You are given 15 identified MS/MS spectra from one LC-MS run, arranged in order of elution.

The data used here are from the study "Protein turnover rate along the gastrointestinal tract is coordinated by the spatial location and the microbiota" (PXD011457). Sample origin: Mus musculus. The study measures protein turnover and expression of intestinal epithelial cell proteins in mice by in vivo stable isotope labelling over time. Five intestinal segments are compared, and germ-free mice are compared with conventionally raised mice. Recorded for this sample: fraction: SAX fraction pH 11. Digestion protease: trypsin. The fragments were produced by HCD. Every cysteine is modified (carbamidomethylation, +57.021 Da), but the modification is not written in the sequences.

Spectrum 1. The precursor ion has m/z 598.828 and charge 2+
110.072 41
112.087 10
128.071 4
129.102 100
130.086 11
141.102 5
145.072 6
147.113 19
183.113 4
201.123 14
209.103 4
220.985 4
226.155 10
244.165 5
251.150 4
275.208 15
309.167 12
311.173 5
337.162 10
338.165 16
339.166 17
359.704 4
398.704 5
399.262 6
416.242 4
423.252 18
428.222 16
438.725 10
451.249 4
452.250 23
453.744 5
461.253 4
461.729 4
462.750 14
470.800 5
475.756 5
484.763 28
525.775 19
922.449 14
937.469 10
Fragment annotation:
y1 +K 147.113
y2 +K 275.208
b8 922.449
b8²⁺ 461.729
b9²⁺ +K 525.775
y1-H2O 129.102
y1-NH3 130.086
b3-H2O 339.166
a2 201.123
H immonium 110.072
R-NH3 immonium 112.087
Match: EVQARNSHKK
Estimated confidence: very likely
Residues whose order the peaks leave open: E1-H8

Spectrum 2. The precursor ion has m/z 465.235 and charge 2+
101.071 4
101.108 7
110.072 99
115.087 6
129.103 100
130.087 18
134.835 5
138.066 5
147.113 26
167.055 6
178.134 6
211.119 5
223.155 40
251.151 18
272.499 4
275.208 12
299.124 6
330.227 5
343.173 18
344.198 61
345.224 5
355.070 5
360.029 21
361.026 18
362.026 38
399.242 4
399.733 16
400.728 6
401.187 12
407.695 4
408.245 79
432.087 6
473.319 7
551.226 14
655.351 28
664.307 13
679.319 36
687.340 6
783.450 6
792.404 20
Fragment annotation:
y1 +K 147.113
y5 679.319
y6 +I 792.404
b2 +HI 251.151
y1-H2O 129.103
y1-NH3 130.087
a2 223.155
K immonium 101.108
H immonium 110.072
Match: HICSREK
Estimated confidence: very likely
Residues whose order the peaks leave open: C3-E6

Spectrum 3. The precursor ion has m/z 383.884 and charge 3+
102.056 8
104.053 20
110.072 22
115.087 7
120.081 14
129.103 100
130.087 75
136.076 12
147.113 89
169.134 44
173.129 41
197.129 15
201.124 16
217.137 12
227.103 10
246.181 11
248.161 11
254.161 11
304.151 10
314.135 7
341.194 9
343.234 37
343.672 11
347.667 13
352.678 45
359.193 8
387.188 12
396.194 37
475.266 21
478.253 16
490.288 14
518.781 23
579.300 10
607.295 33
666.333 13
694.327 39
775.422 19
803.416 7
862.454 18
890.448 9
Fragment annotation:
y1 +K 147.113
y2 +V 246.181
y3 +P 343.234
y8²⁺ 475.266
y9²⁺ +S 518.781
b2 +IS 201.124
y1-H2O 129.103
y1-NH3 130.087
a2 173.129
int(SEP) 314.135
int(SPR) 341.194
int(SPRH) 478.253
int(PRHSE) 607.295
E immonium 102.056
H immonium 110.072
Match: ISPRHSEPVK
Estimated confidence: near certain
Residues whose order the peaks leave open: P3-E7

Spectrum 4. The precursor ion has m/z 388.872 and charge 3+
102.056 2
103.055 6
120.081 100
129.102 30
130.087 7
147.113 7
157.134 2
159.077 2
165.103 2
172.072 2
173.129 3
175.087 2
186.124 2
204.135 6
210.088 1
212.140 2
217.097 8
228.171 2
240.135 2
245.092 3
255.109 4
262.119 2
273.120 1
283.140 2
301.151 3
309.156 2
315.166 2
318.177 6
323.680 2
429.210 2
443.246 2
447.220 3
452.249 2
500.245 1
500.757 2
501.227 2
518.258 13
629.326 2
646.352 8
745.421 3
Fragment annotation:
y1 +K 147.113
y2 +G 204.135
y3 +N 318.177
y4 +E 447.220
y5 +A 518.258
y6 +K 646.352
y6²⁺ 323.680
y7 +V 745.421
y9²⁺ +GT 452.249
b2 +FN 262.119
y1-H2O 129.102
y1-NH3 130.087
y2-H2O 186.124
y3-NH3 301.151
y4-H2O 429.210
y5-H2O 500.245
y5-NH3 501.227
y6-NH3 629.326
y6-NH3²⁺ 315.166
y9-H2O²⁺ 443.246
y10-NH3²⁺ 500.757
b2-NH3 245.092
int(GT) 159.077
int(NG) 172.072
int(VK) 228.171
int(NGT-H2O) 255.109
int(NGT) 273.120
E immonium 102.056
F immonium 120.081
Match: FNGTVKAENGK
Estimated confidence: near certain
Residues whose order the peaks leave open: F1-N2, G3-T4

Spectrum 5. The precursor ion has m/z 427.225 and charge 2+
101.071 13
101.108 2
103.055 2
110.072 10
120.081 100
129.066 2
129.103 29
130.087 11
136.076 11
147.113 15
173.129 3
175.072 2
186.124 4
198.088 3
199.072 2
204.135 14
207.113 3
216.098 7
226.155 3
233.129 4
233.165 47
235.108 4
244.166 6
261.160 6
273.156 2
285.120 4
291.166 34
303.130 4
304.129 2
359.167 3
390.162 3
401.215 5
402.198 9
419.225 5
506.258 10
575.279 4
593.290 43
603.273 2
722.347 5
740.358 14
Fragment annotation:
y1 +K 147.113
y2 +G 204.135
y3 +S 291.166
y4 +Q 419.225
y5 +S 506.258
y6 +S 593.290
y7 +F 740.358
b2 +LF 261.160
y1-H2O 129.103
y1-NH3 130.087
y2-H2O 186.124
y3-H2O 273.156
y4-H2O 401.215
y4-NH3 402.198
y6-H2O 575.279
y7-H2O 722.347
a2 233.165
int(SS) 175.072
int(SQ-H2O) 198.088
int(FS-CO) 207.113
int(SQ) 216.098
int(FS) 235.108
int(SSQ-H2O) 285.120
int(SSQ) 303.130
int(SSQS) 390.162
Q immonium 101.071
K immonium 101.108
F immonium 120.081
Match: LFSSQSGK
Estimated confidence: near certain
Residues whose order the peaks leave open: none

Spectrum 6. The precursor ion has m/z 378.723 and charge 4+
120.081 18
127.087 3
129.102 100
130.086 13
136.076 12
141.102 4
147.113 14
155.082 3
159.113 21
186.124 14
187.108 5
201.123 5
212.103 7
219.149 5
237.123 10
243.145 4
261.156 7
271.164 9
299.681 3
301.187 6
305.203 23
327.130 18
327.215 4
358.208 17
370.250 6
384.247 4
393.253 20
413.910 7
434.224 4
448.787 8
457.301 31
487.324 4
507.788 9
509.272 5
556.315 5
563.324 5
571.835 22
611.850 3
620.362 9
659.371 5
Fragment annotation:
y1 +K 147.113
y7²⁺ 457.301
y7³⁺ 305.203
y10²⁺ +GGD 571.835
y11²⁺ +P 620.362
y11³⁺ 413.910
y1-H2O 129.102
y1-NH3 130.086
y7-NH3²⁺ 448.787
y10-NH3²⁺ 563.324
y11-NH3²⁺ 611.850
int(PGG) 212.103
int(PGGD) 327.130
Match: SGKPGGDVRERIIK
Estimated confidence: very likely
Residues whose order the peaks leave open: S1-K3, G5-D7, V8-I13

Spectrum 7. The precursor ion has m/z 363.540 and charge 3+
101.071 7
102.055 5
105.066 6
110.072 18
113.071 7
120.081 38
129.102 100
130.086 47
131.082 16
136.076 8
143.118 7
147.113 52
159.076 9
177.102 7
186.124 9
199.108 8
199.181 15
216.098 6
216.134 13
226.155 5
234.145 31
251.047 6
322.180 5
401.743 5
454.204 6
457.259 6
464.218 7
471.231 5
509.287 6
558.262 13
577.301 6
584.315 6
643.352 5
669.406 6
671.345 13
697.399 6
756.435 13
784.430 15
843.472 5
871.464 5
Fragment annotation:
y1 +K 147.113
y2 +S 234.145
y7²⁺ 401.743
y9²⁺ +SQ 509.287
b2 +AS 159.076
y1-H2O 129.102
y1-NH3 130.086
y2-H2O 216.134
y8-NH3²⁺ 457.259
a2 131.082
int(QARD) 471.231
Q immonium 101.071
Match: ASQARDLLSK
Estimated confidence: near certain
Residues whose order the peaks leave open: A4-L8

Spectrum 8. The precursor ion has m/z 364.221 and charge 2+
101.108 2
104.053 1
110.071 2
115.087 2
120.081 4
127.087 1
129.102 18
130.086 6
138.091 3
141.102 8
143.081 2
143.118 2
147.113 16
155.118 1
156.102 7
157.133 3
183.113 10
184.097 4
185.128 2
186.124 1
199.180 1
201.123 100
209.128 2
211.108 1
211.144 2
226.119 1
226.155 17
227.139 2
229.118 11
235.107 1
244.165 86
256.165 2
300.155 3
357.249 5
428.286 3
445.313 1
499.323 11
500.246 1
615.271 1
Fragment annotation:
y1 +K 147.113
y2 +P 244.165
y3 +I 357.249
y4 +A 428.286
y5 +A 499.323
b2 +DL 229.118
b3 +A 300.155
y1-H2O 129.102
y1-NH3 130.086
y2-H2O 226.155
y2-NH3 227.139
b2-H2O 211.108
a2 201.123
int(AA-CO) 115.087
int(AA) 143.081
int(LA-CO) 157.133
int(LA) 185.128
int(IP) 211.144
int(LAA) 256.165
K immonium 101.108
Match: DLAAIPK
Estimated confidence: near certain
Residues whose order the peaks leave open: D1-L2

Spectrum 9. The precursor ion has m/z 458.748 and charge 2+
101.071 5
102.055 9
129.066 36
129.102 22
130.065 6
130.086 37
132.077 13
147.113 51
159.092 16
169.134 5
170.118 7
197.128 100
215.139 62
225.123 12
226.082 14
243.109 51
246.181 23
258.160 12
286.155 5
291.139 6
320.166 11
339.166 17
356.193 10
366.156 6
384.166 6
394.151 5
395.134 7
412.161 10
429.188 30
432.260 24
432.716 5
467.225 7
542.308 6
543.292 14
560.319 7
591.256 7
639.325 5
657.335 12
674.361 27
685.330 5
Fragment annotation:
y1 +K 147.113
y2 +V 246.181
y3 +W 432.260
y4 +Q 560.319
y5 +N 674.361
y1-H2O 129.102
y1-NH3 130.086
y4-H2O 542.308
y4-NH3 543.292
y5-NH3 657.335
b2-H2O 225.123
b3-H2O 339.166
b4-H2O 467.225
a1 102.055
a2 215.139
int(NQ) 243.109
int(WV-CO) 258.160
int(WV) 286.155
int(INQ) 356.193
int(NQW) 429.188
Q immonium 101.071
W immonium 159.092
Match: EINQWVK
Estimated confidence: near certain
Residues whose order the peaks leave open: E1-I2

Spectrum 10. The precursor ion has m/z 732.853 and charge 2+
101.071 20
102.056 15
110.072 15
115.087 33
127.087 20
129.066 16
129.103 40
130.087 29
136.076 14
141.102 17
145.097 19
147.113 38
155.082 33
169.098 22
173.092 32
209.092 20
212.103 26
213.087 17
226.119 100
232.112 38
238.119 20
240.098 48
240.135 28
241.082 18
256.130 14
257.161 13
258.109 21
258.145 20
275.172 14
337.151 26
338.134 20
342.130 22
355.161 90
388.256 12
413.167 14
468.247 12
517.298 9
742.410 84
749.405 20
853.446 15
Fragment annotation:
y1 +K 147.113
y2 +Q 275.172
y3 +L 388.256
y4 +E 517.298
y6 +PQ 742.410
b2 +[Gln->pyro-Glu]-QQ 240.098
y1-H2O 129.103
y1-NH3 130.087
y2-H2O 257.161
y2-NH3 258.145
y7-H2O 853.446
a2 212.103
int(QEP-H2O) 337.151
int(QEP) 355.161
int(PQEL) 468.247
Q immonium 101.071
E immonium 102.056
Match: [Gln->pyro-Glu]-QQEPQEPQELQK
Estimated confidence: near certain
Residues whose order the peaks leave open: Q1-Q2, E3-E6, P7-Q8

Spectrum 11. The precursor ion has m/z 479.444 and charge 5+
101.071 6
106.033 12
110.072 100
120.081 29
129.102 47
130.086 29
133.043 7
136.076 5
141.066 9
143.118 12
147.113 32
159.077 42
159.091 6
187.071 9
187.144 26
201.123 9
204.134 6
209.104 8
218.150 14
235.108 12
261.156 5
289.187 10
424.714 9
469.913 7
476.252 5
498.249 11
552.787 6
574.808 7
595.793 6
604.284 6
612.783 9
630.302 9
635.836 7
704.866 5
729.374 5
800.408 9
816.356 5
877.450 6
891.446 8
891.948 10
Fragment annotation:
y1 +K 147.113
y2 +A 218.150
y3 +A 289.187
y11²⁺ 635.836
y12³⁺ +H 469.913
b2 +DA 187.071
y1-H2O 129.102
y1-NH3 130.086
y2-NH3 201.123
a2 159.077
int(AH) 209.104
H immonium 110.072
F immonium 120.081
C(cam) immonium 133.043
Match: DACLREAVAHENNRALFHAAK
Estimated confidence: very likely
Residues whose order the peaks leave open: D1-A2, C3-A9, E11-H18

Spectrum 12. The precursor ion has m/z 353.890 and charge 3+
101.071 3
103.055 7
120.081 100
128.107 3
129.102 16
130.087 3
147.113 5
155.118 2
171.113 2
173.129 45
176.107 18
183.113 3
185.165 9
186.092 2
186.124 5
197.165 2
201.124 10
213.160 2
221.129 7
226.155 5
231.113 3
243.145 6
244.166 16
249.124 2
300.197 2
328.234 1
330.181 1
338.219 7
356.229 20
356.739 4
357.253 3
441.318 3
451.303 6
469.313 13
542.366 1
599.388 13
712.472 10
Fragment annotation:
y1 +K 147.113
y2 +P 244.166
y3 +L 357.253
y5 +GK 542.366
y6 +G 599.388
y6²⁺ 300.197
y7 +L 712.472
y7²⁺ 356.739
b2 +FT 249.124
y1-H2O 129.102
y1-NH3 130.087
y2-H2O 226.155
b2-H2O 231.113
b3-H2O 330.181
a2 221.129
int(LG) 171.113
int(TV-CO) 173.129
int(TV-H2O) 183.113
int(VL-CO) 185.165
int(GK) 186.124
int(TV) 201.124
int(VL) 213.160
int(GGK) 243.145
int(LGGK) 356.229
F immonium 120.081
Match: FTVLGGKLPK
Estimated confidence: near certain
Residues whose order the peaks leave open: F1-T2, G6-K7

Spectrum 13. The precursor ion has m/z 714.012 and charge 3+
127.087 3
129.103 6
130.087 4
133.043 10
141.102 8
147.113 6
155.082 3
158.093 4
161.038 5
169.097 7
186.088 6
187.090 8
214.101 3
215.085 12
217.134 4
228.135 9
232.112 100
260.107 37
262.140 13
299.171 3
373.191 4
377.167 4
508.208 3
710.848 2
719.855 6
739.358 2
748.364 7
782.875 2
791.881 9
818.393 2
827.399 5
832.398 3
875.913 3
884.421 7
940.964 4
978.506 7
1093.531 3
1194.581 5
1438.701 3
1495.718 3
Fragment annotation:
y1 +K 147.113
y2 +D 262.140
y3 +D 377.167
y4 +M 508.208
y8 978.506
y9 +D 1093.531
y10 +T 1194.581
y12 +PF 1438.701
y12²⁺ 719.855
y13 +G 1495.718
y13²⁺ 748.364
y14²⁺ +S 791.881
y15²⁺ +A 827.399
y16²⁺ +N 884.421
y17²⁺ +I 940.964
b2 +CV 260.107
b3 +I 373.191
y1-H2O 129.103
y1-NH3 130.087
y12-H2O²⁺ 710.848
y13-H2O²⁺ 739.358
y14-H2O²⁺ 782.875
y15-H2O²⁺ 818.393
y16-NH3²⁺ 875.913
a1 133.043
a2 232.112
int(GP-CO) 127.087
int(GP) 155.082
int(NA-CO) 158.093
int(NA) 186.088
int(IN) 228.135
int(INA) 299.171
Match: CVINASGPFTDSVRKMDDK
Estimated confidence: near certain
Residues whose order the peaks leave open: C1-V2, P8-F9, S12-K15

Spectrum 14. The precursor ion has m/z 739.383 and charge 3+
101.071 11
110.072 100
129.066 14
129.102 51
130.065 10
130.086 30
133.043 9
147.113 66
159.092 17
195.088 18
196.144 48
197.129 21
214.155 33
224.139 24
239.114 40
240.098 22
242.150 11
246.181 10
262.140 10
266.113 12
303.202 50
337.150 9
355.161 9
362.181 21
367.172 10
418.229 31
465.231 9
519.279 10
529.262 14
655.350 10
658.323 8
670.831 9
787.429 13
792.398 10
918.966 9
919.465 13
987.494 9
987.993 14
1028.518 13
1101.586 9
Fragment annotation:
y1 +K 147.113
y2 +D 262.140
y5 +SAV 519.279
y12 1101.586
b2 +TH 239.114
b3 +Q 367.172
b7 792.398
b8²⁺ +H 465.231
y1-H2O 129.102
y1-NH3 130.086
b18-H2O²⁺ 919.465
int(AVA) 242.150
Q immonium 101.071
H immonium 110.072
W immonium 159.092
Match: THQNTPLHWAVAAGNVSAVDK
Estimated confidence: very likely
Alternative assignments: QIHAVRYLECSALQQDGVK via the M+1 peak - long shot
Different peptides fit this precursor.
Residues whose order the peaks leave open: T1-H2, N4-L7, A10-V16, S17-V19

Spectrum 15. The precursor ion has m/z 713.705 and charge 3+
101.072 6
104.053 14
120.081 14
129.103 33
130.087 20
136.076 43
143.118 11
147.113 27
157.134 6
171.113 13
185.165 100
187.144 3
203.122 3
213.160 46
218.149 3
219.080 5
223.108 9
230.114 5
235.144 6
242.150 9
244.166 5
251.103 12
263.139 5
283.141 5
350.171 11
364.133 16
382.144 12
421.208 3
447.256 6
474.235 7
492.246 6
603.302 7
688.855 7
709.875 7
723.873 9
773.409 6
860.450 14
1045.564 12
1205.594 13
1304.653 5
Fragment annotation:
y1 +K 147.113
y4 +NSV 447.256
y8 860.450
y10 +GK 1045.564
y11 +C 1205.594
y11²⁺ 603.302
y12 +V 1304.653
y14²⁺ +AA 723.873
y15²⁺ +V 773.409
b2 +LV 213.160
y1-H2O 129.103
y1-NH3 130.087
a2 185.165
int(VA-CO) 143.118
int(VA) 171.113
int(MS) 219.080
int(SY-CO) 223.108
int(YV-CO) 235.144
int(VAA) 242.150
int(SY) 251.103
int(YV) 263.139
int(SYV) 350.171
int(MSY-H2O) 364.133
int(MSY) 382.144
int(SYVA) 421.208
Q immonium 101.072
M immonium 104.053
Y immonium 136.076
Match: LVMSYVAAVCGKGEQVNSVK
Estimated confidence: very likely
Residues whose order the peaks leave open: L1-V2, M3-Y5, G11-K12, G13-V16, N17-V19